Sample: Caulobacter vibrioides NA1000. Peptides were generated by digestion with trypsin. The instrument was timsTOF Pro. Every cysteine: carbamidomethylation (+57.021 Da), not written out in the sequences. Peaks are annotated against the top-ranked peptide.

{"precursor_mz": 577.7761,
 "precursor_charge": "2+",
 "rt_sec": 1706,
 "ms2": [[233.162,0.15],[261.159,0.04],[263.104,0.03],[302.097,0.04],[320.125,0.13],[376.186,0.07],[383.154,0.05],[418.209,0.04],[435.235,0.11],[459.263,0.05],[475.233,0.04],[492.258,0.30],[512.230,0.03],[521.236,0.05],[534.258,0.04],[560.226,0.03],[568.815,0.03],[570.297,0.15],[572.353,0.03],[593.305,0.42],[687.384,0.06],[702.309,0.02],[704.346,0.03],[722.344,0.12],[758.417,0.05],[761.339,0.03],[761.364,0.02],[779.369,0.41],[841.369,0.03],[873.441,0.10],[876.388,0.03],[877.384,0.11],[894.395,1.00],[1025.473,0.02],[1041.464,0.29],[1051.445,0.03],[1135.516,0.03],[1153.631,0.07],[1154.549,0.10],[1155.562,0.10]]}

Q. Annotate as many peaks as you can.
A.
m/z 233.162: a2
m/z 261.159: b2
m/z 263.104: internal FD
m/z 302.097: internal DGE
m/z 320.125: internal FDG
m/z 376.186: b3
m/z 418.209: y3-NH3
m/z 435.235: y3
m/z 475.233: y4-NH3
m/z 492.258: y4
m/z 512.230: y9-H2O++
m/z 521.236: y9++
m/z 593.305: y5
m/z 702.309: b7-H2O
m/z 722.344: y6
m/z 761.364: y7-H2O
m/z 779.369: y7
m/z 876.388: y8-H2O
m/z 894.395: y8
m/z 1041.464: y9
m/z 1154.549: precursor
m/z 1155.562: precursor isotope

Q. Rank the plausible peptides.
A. LFDGETGPYR (confidence 0.99)

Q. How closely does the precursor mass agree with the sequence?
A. The m/z should be 577.7775 in theory, so the error is -2.4 ppm.

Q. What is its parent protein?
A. Anthranilate phosphoribosyltransferase (trpD, B8GWP8), residues 279 to 288.